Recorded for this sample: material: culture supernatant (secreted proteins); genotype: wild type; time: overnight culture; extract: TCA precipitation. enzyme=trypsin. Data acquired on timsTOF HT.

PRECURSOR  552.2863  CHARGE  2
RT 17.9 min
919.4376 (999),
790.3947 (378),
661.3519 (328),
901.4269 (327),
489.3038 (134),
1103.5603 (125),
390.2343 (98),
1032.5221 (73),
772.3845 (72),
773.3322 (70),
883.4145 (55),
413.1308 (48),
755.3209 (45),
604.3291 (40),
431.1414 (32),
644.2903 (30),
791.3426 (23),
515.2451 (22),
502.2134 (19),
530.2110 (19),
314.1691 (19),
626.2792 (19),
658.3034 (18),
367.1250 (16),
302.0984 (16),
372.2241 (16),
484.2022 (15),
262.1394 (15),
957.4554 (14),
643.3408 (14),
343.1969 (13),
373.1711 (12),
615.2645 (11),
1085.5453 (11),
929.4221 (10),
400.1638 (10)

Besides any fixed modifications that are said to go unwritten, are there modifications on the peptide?
No, none.

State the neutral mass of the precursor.
In daltons, 1102.558, from (m/z − 1.00728) × 2.

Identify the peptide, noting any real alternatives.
{"AIEEGDVKDK": "99%"}

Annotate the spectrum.
919.44 is y8+; 790.39 is y7+; 661.35 is y6+; 901.43 is y8-H2O+; 489.30 is y4+; 1103.56 is precursor+; 390.23 is y3+; 1032.52 is y9+; 772.38 is y7-H2O+; 604.33 is y5+; 431.14 is int EEGD; 314.17 is b3+; 302.10 is int EGD; 372.22 is y3-H2O+; 262.14 is y2+; 957.46 is b9+; 643.34 is y6-H2O+; 343.20 is int DVK; 615.26 is b6+

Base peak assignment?
The ion at m/z 919.4376 is y8+, corresponding to the last 8 residues (EEGDVKDK), charge 1+.